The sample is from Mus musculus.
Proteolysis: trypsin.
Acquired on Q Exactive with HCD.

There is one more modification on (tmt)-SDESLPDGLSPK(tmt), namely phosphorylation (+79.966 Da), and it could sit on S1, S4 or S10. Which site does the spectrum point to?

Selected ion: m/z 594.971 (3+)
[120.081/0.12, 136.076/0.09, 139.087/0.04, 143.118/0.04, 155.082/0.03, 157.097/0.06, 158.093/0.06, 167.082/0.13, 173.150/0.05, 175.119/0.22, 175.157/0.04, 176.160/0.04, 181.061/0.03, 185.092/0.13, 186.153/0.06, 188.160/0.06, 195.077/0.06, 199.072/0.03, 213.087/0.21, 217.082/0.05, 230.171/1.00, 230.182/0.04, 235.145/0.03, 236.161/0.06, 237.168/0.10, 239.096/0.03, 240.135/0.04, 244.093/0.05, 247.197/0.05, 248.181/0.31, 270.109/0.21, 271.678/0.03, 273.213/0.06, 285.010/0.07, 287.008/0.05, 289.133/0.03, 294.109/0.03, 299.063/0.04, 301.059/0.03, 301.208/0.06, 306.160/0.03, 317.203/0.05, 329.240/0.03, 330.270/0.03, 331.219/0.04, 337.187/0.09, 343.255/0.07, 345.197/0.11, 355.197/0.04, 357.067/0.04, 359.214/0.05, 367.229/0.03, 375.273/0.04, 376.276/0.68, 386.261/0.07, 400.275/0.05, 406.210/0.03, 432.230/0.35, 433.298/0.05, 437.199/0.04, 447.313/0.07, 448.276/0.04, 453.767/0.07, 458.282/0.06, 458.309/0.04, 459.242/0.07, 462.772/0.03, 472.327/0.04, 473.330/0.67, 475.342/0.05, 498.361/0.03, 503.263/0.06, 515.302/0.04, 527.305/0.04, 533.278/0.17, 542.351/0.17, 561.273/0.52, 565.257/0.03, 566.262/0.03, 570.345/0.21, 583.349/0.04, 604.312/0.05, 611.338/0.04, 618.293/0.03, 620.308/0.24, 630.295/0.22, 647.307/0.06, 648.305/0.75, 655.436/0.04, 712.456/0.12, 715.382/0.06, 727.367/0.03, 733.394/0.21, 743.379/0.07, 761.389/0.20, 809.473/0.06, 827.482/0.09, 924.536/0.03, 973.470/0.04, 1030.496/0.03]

The position is S10, as in (tmt)-SDESLPDGLS(ph)PK(tmt). The ions b4 at 648.305, b5 at 761.389 and b7 at 973.470 fit S10 and not S4. The observation of b2 at 432.230, b3 at 561.273 and b4 at 648.305 is consistent with S10 and inconsistent with S1.

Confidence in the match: near certain
Fragment annotation: [(230.171, "tag ion"), (648.305, "b4"), (376.276, "y1"), (473.330, "y2"), (561.273, "b3"), (432.230, "b2"), (620.308, "a4"), (630.295, "b4-H2O"), (733.394, "a5"), (270.109, "PDG internal"), (213.087, "PD internal"), (761.389, "b5"), (542.351, "y3-H3PO4"), (533.278, "a3"), (185.092, "PD-CO internal"), (712.456, "y5-H3PO4"), (237.168, "y2²⁺"), (827.482, "y6-H3PO4"), (743.379, "b5-H2O"), (317.203, "b1"), (217.082, "ES internal"), (655.436, "y4-H3PO4"), (973.470, "b7"), (924.536, "y7-H3PO4"), (271.678, "y3-H3PO4²⁺"), (462.772, "y7-H3PO4²⁺"), (199.072, "ES-H2O internal"), (1030.496, "b8")]